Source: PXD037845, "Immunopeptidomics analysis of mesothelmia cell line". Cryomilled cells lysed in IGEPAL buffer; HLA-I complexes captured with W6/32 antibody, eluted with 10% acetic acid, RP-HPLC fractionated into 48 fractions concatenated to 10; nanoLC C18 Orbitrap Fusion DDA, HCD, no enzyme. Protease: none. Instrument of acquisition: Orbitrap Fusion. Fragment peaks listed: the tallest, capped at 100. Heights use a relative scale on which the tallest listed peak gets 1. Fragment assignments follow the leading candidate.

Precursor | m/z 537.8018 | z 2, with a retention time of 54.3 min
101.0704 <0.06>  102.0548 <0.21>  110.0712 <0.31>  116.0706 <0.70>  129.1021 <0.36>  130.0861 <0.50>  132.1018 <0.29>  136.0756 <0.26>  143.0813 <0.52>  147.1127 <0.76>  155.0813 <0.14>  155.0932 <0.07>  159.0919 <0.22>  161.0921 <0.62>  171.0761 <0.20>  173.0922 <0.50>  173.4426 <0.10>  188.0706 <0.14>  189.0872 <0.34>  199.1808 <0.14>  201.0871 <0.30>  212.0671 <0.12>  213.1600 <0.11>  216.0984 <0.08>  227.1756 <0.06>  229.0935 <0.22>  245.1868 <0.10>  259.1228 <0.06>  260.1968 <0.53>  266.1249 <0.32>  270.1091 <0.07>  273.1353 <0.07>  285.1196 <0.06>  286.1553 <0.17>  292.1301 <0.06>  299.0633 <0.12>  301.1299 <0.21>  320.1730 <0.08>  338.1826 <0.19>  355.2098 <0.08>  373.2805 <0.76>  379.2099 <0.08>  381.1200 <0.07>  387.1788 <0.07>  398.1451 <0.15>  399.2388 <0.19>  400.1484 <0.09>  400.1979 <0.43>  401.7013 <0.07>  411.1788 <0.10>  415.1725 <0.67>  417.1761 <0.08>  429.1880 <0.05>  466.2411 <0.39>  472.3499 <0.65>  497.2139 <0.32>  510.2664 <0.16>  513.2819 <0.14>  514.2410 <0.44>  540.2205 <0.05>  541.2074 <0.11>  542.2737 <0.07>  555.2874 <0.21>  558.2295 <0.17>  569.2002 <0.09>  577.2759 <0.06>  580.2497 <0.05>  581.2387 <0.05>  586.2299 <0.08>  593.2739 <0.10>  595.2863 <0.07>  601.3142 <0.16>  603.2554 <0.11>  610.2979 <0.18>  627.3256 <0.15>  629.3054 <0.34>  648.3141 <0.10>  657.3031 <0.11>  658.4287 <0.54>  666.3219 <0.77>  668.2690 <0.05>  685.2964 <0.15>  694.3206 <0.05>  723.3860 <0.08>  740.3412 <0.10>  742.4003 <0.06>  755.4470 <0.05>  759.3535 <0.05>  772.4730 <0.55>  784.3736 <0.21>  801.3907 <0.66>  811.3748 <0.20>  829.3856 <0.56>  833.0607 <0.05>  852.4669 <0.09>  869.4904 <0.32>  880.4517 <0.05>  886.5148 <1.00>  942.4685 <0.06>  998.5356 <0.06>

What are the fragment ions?
147.1127: y(1) +K
260.1968: y(2) +I
373.2805: y(3) +L
472.3499: y(4) +V
658.4287: y(5) +W
772.4730: y(6) +N
886.5148: y(7) +N
189.0872: b(2) +ST
417.1761: b(4) +NN
603.2554: b(5) +W
129.1021: y(1)-H2O
130.0861: y(1)-NH3
755.4470: y(6)-NH3
869.4904: y(7)-NH3
171.0761: b(2)-H2O
285.1196: b(3)-H2O
400.1484: b(4)-NH3
586.2299: b(5)-NH3
685.2964: b(6)-NH3
161.0921: a(2)
399.2388: int WVL
400.1979: int NWV
415.1725: int NNW
513.2819: int NWVL
514.2410: int NNWV
159.0919: W immonium

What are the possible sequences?
STNNWVLIK
Assignment confidence: high, 99%

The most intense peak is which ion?
What appears at m/z 886.5148 is y(7), namely the last 7 residues (NNWVLIK), charge 1+.